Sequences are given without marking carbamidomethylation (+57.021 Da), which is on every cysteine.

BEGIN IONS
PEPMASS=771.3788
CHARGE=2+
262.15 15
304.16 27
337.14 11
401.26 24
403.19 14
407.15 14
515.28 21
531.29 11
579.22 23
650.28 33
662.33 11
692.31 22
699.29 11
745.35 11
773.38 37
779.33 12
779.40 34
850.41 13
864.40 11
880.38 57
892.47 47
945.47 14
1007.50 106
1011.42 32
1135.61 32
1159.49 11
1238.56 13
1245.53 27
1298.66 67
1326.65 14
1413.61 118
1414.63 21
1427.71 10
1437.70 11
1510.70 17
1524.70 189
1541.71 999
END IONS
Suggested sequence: NEYKDLTYDVGPK [firm]
Theoretical neutral mass: 1540.7409 Da; Mass error: +1.4 ppm; Intensity explained: 18%; Cleavages seen: 8 of 12; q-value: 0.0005
Peak assignments: 515.28: y5; 779.40: y7; 892.47: y8; 1007.50: y9; 1135.61: y10; 1298.66: y11; 1427.71: y12; 407.15: b3; 650.28: b5; 864.40: b7; 745.35: b6-H2O

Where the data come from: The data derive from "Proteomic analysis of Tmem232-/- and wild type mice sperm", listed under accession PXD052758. Organism of origin: Mus musculus. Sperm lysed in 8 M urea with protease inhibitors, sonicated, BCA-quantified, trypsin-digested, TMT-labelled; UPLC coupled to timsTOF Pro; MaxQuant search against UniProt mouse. Recorded for this sample: material: sperm from caudal epididymis; time: 8 weeks old; multiplexed genotypes: Tmem232 knockout and wild type. Cleavage enzyme: trypsin. Tandem mass spectra were obtained on timsTOF Pro. The peak lists were processed by MaxQuant, which moves fragments of known charge to their 1+ m/z.